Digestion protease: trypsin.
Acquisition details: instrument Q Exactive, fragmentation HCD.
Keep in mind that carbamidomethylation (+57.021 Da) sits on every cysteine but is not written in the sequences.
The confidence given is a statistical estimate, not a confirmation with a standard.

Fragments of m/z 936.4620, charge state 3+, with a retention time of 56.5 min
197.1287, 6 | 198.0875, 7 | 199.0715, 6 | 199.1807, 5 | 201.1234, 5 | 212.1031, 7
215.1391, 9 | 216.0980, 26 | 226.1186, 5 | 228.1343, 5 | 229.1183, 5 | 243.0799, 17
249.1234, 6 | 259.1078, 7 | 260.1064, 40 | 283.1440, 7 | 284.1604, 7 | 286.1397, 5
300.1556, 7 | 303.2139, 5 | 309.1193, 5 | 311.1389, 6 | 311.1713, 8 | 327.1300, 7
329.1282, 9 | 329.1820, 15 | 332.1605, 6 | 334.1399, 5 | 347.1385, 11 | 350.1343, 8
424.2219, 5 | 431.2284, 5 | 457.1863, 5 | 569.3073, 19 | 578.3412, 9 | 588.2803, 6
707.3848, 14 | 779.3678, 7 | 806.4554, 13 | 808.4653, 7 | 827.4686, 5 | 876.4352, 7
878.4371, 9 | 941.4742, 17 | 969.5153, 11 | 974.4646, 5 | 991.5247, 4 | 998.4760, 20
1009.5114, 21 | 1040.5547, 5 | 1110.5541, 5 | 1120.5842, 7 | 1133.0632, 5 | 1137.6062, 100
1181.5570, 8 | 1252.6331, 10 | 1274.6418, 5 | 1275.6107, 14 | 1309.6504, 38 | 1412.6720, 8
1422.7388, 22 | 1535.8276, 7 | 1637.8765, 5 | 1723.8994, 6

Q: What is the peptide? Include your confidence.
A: MQSQLGEYFSTLLGDPAYVEQFRK [99%]

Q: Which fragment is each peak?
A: 303.21: y2 | 578.34: y4 | 707.38: y5 | 806.46: y6 | 969.52: y7 | 1040.55: y8 | 1137.61: y9 | 569.31: y9^2 | 1252.63: y10 | 1309.65: y11 | 1422.74: y12 | 1535.83: y13 | 1723.90: y15 | 1110.55: y19^2 | 1274.64: y22^2 | 260.11: b2 | 347.14: b3 | 588.28: b5 | 1120.58: y9-NH3 | 243.08: b2-NH3 | 329.13: b3-H2O | 457.19: b4-H2O | 197.13: internal TL-H2O | 198.09: internal QS-H2O | 201.12: internal VE-CO | 215.14: internal TL | 216.10: internal QS | 229.12: internal VE | 283.14: internal YF-CO | 286.14: internal LGD | 300.16: internal LGE | 311.14: internal YF | 311.17: internal SQL-H2O | 329.18: internal SQL | 332.16: internal PAY | 350.13: internal GEY | 431.23: internal PAYV

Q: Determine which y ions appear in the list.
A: y2, y4, y5, y6, y7, y8, y9, y10, y11, y12, y13, y15, y19 and y22.

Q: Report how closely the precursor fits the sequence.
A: theoretical_mz=936.4618; error=+0.2 ppm.

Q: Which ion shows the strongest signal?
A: The peak at m/z 1137.6062 is assigned to y9, which represents the last 9 residues (PAYVEQFRK), charge 1+.